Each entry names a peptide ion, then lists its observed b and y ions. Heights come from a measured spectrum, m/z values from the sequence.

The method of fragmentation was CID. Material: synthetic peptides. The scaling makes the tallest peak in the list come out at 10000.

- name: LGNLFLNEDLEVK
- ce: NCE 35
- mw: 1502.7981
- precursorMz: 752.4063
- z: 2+
m/e	int	Ion
246.181	479	y2
285.156	1188	b3
366.692	3	y6++
375.224	710	y3
398.240	927	b4
423.714	12	y7++
480.256	19	y8++
488.308	858	y4
545.308	1415	b5
553.790	88	y9++
603.335	1085	y5
610.332	83	y10++
658.392	1186	b6
667.354	557	y11++
695.864	265	y12++
732.377	1479	y6
772.435	210	b7
846.420	6792	y7
901.478	230	b8
959.504	9116	y8
1016.505	698	b9
1106.573	10000	y9
1129.589	463	b10
1219.657	1065	y10
1258.631	908	b11
1333.700	93	y11
1357.700	797	b12
1390.721	116	y12

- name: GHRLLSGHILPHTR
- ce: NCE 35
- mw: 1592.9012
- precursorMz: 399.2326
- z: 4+
m/e	int	Ion
138.413	16	y3+++
155.429	90	b4+++
175.119	307	y1
176.098	71	b3++
193.124	12	b5+++
195.088	305	b2
207.116	611	y3++
208.459	55	y5+++
222.134	7	b6+++
232.640	286	b4++
241.142	44	b7+++
255.643	5259	y4++
276.167	875	y2
286.828	388	b8+++
289.182	1020	b5++
291.840	606	y7+++
310.847	238	y8+++
312.185	602	y5++
324.523	1339	b9+++
332.698	494	b6++
351.189	660	b3
361.209	368	b7++
362.217	3289	b10+++
368.727	660	y6++
377.552	952	y10+++
394.568	113	b11+++
413.226	1151	y3
429.738	8350	b8++
437.256	385	y7++
440.255	462	b12+++
464.273	568	b4
465.767	468	y8++
486.280	10000	b9++
509.283	1384	y9++
510.278	9380	y4
542.822	4177	b10++
565.825	289	y10++
577.357	225	b5
591.349	109	b11++
622.367	101	y11++
623.362	623	y5
659.878	49	b12++
664.389	93	b6
700.418	194	y12++
710.402	7	b13++
721.410	186	b7
736.446	157	y6
858.469	134	b8
930.527	12	y8
971.553	10	b9

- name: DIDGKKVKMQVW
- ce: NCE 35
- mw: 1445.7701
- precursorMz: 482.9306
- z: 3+
m/e	int	Ion
205.097	972	y1
229.118	287	b2
265.134	6	b5++
304.166	92	y2
329.182	28	b6++
344.145	89	b3
378.716	54	b7++
395.718	34	y6++
401.167	37	b4
432.224	36	y3
442.764	100	b8++
459.765	180	y7++
508.284	511	b9++
523.813	3	y8++
529.262	72	b5
552.323	404	y9++
563.265	13	y4
609.837	3718	y10++
621.847	10000	b11++
657.357	73	b6
666.379	57	y11++
691.360	70	y5
756.425	64	b7
790.428	58	y6
884.520	12	b8
918.523	22	y7
1015.560	38	b9

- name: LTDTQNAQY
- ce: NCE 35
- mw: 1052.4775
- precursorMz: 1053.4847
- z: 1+
m/e	int	Ion
310.140	110	y2
330.166	76	b3
381.177	156	y3
431.214	370	b4
495.220	584	y4
559.272	1517	b5
623.278	1061	y5
673.315	2284	b6
724.326	1081	y6
744.352	6523	b7
839.353	560	y7
872.411	10000	b8
940.401	146	y8

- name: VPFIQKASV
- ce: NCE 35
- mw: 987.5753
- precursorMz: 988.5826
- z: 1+
m/e	int	Ion
344.197	530	b3
404.250	1074	y4
457.281	920	b4
532.309	1125	y5
585.340	5088	b5
645.393	1626	y6
713.434	8877	b6
784.472	10000	b7
792.461	1075	y7
871.504	8384	b8
889.514	1532	y8

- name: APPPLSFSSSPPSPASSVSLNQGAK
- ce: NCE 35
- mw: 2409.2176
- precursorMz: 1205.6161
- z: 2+
m/e	int	Ion
363.203	12	b4
403.230	102	y4
476.287	124	b5
517.273	427	y5
563.319	90	b6
623.325	22	y13++
630.357	209	y6
710.387	321	b7
717.389	757	y7
720.378	71	y15++
763.894	21	y16++
797.419	275	b8
807.410	13	y17++
816.457	202	y8
884.451	400	b9
903.489	383	y9
924.460	19	y19++
971.483	2344	b10
990.521	524	y10
1024.518	44	y21++
1061.559	108	y11
1068.536	222	b11
1073.045	122	y22++
1121.571	10000	y23++
1158.611	1709	y12
1165.589	176	b12
1170.098	2178	y24++
1245.643	439	y13
1252.621	542	b13
1342.696	746	y14
1349.674	27	b14
1420.711	266	b15
1439.749	8428	y15
1507.743	153	b16
1526.781	1350	y16
1594.775	119	b17
1613.813	677	y17
1693.843	535	b18
1700.845	1083	y18
1780.875	119	b19
1847.913	385	y19
1893.959	199	b20
1934.945	249	y20

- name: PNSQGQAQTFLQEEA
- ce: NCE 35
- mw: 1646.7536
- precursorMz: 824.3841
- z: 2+
m/e	int	Ion
299.135	548	b3
348.140	2217	y3
427.194	1774	b4
476.199	4655	y4
484.215	640	b5
589.283	10000	y5
612.274	9170	b6
683.311	5258	b7
736.351	7127	y6
811.369	8861	b8
837.399	5497	y7
912.417	5848	b9
965.457	4224	y8
1036.495	8242	y9
1059.485	9424	b10
1164.553	1422	y10
1172.569	8412	b11
1221.575	2147	y11
1300.628	3873	b12
1349.633	639	y12
1429.671	1692	b13
1436.665	175	y13

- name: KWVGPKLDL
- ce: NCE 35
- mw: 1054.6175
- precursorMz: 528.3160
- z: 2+
m/e	int	Ion
236.139	18	b4++
247.129	790	y2
293.184	69	y5++
315.182	787	b2
348.713	60	b6++
360.213	219	y3
371.229	33	y7++
405.255	782	b7++
414.250	1937	b3
462.769	10000	b8++
464.269	183	y8++
488.308	268	y4
568.324	252	b5
585.361	1321	y5
642.382	4521	y6
696.419	1445	b6
741.451	5669	y7
809.503	978	b7
924.530	311	b8
927.530	6543	y8

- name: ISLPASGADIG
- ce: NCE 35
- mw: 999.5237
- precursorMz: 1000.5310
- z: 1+
m/e	int	Ion
304.150	5	y3
314.207	7	b3
375.187	6	y4
411.260	38	b4
432.209	16	y5
482.297	240	b5
519.241	651	y6
569.329	240	b6
590.278	82	y7
626.351	276	b7
687.331	10000	y8
697.388	866	b8
800.415	3220	y9
812.415	3877	b9
887.447	163	y10
925.499	7778	b10

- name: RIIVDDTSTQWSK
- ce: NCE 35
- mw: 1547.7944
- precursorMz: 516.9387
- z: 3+
m/e	int	Ion
147.113	291	y1
192.142	87	b3++
210.616	69	y3++
234.145	2561	y2
241.676	238	b4++
270.192	349	b2
299.190	363	b5++
325.169	2354	y5++
356.703	768	b6++
368.685	4990	y6++
383.277	1892	b3
407.227	7900	b7++
419.209	2374	y7++
420.224	6104	y3
450.743	2761	b8++
476.722	1790	y8++
482.345	2908	b4
501.267	2607	b9++
534.236	668	y9++
548.283	4202	y4
565.296	3342	b10++
597.372	1595	b5
640.312	486	y11++
649.330	10000	y5
658.336	7505	b11++
696.854	499	y12++
701.852	3325	b12++
712.399	3318	b6
736.362	7397	y6
813.446	2915	b7
837.410	386	y7
900.479	830	b8
952.437	124	y8
1001.526	97	b9
1067.464	41	y9
1129.585	244	b10